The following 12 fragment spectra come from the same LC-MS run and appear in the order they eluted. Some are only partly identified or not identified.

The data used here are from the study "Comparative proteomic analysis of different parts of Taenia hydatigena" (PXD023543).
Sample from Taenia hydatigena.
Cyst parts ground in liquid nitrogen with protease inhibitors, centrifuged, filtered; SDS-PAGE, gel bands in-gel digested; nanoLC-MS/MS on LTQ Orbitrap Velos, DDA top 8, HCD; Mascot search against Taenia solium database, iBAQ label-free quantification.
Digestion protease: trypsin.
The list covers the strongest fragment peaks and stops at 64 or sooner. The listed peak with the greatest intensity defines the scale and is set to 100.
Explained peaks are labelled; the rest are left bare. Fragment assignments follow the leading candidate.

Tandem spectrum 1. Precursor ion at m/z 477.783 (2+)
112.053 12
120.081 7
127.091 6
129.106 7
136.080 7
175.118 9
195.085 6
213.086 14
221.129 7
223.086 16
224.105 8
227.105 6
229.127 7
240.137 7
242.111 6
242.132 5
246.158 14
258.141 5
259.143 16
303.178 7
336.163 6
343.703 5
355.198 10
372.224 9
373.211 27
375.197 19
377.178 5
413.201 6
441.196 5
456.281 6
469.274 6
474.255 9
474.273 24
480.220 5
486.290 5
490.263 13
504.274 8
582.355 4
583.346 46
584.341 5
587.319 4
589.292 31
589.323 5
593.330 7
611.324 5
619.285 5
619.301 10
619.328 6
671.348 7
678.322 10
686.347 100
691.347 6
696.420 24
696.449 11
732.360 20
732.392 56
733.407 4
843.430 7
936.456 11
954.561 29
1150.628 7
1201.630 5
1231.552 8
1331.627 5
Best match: not identified

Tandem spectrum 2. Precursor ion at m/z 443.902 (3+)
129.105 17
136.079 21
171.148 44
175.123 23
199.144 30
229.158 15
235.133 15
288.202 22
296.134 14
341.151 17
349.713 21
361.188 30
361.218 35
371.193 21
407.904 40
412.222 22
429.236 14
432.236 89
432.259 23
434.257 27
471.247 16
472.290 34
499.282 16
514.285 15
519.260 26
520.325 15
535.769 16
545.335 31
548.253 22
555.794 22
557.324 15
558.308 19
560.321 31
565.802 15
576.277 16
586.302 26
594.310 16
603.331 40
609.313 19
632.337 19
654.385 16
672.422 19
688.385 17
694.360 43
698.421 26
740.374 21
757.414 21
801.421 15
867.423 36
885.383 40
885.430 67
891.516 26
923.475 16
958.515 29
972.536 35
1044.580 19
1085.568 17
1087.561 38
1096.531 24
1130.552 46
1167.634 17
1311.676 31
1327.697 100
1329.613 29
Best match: none found

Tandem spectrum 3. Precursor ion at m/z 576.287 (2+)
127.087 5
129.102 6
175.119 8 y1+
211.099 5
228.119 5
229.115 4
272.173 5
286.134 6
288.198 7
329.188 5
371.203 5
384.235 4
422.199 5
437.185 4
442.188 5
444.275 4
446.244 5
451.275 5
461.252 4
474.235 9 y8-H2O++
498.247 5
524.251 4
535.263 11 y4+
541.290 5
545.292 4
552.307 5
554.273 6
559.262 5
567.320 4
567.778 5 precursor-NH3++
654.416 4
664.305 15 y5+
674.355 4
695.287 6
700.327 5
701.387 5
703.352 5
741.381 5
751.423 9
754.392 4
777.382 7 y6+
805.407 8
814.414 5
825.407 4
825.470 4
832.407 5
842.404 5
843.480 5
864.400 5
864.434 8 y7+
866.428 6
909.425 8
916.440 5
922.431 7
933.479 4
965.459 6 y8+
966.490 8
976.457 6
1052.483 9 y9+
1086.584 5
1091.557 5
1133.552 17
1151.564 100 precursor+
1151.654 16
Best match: VSTSIESLC(cam)R - very likely
Chemical formula: C46H82N14O18S | Backbone bonds with an ion: 7 of 9

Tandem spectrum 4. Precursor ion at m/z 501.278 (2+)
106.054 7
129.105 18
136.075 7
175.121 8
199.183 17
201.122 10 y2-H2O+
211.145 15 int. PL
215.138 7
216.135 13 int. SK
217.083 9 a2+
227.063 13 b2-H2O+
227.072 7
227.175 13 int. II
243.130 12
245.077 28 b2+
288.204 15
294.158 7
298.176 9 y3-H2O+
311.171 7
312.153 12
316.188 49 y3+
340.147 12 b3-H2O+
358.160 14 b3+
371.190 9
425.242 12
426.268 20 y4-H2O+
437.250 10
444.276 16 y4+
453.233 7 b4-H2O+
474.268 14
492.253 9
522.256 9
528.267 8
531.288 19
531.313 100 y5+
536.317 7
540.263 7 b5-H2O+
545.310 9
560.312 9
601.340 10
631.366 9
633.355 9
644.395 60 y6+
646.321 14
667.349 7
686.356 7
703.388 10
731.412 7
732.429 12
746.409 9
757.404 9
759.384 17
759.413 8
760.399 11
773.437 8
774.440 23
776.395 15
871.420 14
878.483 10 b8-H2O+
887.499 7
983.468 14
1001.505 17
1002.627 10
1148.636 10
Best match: EDIISKPLS - very likely
Chemical formula: C44H76N10O16 | Backbone bonds with an ion: 5 of 8

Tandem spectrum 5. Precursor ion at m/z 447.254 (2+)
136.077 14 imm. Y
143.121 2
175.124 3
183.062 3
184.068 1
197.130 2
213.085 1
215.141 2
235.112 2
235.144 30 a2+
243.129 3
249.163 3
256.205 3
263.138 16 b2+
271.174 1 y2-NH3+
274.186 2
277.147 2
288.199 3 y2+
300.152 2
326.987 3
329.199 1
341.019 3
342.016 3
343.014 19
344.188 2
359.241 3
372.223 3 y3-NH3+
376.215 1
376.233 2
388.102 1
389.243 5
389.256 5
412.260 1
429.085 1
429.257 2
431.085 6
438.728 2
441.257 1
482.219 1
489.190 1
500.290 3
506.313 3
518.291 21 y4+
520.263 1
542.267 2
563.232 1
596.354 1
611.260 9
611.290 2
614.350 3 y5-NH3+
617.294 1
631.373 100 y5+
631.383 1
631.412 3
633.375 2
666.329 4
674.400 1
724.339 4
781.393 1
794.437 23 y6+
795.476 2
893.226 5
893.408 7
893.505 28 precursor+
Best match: VYLETLR - very likely
Chemical formula: C41H68N10O12 | Backbone bonds with an ion: 4 of 6

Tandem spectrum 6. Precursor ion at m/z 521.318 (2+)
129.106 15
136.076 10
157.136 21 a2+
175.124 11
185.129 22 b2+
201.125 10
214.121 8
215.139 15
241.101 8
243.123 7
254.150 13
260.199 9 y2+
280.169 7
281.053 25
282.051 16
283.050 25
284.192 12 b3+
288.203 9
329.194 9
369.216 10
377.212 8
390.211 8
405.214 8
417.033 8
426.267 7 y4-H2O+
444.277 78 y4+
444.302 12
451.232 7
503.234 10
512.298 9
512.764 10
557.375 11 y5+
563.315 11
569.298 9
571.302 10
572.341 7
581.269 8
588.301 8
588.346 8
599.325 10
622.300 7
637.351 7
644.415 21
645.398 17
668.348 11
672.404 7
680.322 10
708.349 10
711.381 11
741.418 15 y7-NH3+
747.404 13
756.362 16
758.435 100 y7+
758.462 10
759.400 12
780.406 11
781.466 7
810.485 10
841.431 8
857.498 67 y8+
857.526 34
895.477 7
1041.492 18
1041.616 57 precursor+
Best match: ALVNSLPSLK - toss-up

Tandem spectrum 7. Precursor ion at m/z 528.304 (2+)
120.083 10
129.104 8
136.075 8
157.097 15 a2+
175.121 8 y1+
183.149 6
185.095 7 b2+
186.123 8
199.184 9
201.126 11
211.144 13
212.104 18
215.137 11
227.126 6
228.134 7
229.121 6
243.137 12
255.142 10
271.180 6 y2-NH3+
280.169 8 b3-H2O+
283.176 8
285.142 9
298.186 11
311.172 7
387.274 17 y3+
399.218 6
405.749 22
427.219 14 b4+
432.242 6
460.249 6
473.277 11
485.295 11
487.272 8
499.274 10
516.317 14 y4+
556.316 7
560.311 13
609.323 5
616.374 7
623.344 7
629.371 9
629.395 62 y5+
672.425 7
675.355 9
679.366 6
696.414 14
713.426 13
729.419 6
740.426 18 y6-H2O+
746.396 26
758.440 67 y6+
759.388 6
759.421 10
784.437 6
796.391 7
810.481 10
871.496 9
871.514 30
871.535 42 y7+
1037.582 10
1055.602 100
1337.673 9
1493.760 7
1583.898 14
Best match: SPLELEVIR - very likely
Chemical formula: C47H82N12O15 | Backbone bonds with an ion: 6 of 8

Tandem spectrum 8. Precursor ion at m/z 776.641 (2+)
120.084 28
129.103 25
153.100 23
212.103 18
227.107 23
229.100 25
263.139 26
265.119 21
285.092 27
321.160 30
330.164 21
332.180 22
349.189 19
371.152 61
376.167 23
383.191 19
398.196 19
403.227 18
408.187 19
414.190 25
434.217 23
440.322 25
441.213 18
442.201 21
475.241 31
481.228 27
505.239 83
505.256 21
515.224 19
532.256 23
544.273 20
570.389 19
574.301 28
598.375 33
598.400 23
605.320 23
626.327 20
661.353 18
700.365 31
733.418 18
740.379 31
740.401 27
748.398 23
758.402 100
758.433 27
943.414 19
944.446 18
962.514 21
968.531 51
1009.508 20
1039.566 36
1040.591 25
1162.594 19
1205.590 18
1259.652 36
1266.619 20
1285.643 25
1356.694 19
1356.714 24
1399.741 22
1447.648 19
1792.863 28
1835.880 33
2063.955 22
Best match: not identified

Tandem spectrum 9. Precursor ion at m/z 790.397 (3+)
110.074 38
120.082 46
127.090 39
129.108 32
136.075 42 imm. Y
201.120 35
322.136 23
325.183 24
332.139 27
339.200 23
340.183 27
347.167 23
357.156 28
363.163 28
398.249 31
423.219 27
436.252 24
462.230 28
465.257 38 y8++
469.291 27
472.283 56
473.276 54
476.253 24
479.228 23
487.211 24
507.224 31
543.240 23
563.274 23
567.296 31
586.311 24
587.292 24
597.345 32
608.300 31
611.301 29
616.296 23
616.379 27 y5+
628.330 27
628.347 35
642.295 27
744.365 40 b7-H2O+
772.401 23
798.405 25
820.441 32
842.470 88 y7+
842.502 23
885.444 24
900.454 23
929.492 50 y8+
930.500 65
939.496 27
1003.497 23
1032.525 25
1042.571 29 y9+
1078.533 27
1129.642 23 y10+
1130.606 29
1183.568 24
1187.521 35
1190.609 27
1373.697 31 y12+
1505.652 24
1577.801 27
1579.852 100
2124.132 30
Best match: SAQAYQLAYDESISPEQLVTR - toss-up

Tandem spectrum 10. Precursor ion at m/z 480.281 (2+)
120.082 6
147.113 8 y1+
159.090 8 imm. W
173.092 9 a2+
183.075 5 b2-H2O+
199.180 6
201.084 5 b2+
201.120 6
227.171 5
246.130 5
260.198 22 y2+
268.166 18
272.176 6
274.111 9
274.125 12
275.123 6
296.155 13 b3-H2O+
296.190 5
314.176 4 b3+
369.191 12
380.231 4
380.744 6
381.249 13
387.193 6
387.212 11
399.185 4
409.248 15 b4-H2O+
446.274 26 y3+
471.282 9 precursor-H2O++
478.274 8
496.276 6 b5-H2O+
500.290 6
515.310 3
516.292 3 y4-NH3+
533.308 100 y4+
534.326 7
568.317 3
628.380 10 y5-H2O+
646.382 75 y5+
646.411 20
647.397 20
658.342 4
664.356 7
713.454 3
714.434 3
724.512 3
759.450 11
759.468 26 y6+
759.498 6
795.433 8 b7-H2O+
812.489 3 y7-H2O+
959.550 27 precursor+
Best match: EAILSWLK - very likely
Chemical formula: C46H74N10O12 | Backbone bonds with an ion: 6 of 7 | Protein match: Leuk-A4-hydro_C domain-containing protein (TASK_LOCUS1793, A0A0R3VWJ8)

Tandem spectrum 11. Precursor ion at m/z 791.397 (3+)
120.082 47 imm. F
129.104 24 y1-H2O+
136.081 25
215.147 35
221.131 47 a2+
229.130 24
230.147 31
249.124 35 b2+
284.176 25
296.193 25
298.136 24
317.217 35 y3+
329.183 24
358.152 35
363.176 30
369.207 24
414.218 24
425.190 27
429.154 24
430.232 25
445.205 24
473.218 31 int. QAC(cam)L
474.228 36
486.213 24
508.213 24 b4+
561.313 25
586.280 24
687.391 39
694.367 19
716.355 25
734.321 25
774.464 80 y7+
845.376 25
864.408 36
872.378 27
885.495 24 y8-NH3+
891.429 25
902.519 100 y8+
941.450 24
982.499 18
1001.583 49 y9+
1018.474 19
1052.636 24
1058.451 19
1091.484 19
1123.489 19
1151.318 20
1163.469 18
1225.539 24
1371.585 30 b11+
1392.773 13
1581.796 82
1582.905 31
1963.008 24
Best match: TFMQPNYVENFVQAC(cam)LLVAK - toss-up or TFMQPNYVENFVQAC(cam)LIVAK - long shot

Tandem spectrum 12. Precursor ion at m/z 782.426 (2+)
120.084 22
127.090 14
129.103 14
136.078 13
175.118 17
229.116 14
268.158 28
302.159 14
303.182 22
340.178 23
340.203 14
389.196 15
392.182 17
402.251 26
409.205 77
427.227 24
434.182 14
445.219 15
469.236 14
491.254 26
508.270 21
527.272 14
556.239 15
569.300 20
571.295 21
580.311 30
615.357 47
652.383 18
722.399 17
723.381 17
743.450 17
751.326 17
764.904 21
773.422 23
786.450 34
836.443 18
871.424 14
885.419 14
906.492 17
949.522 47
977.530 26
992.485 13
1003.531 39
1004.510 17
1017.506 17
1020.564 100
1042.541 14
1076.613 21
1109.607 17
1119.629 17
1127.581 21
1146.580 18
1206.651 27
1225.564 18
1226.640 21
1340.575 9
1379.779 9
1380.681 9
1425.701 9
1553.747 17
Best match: unassigned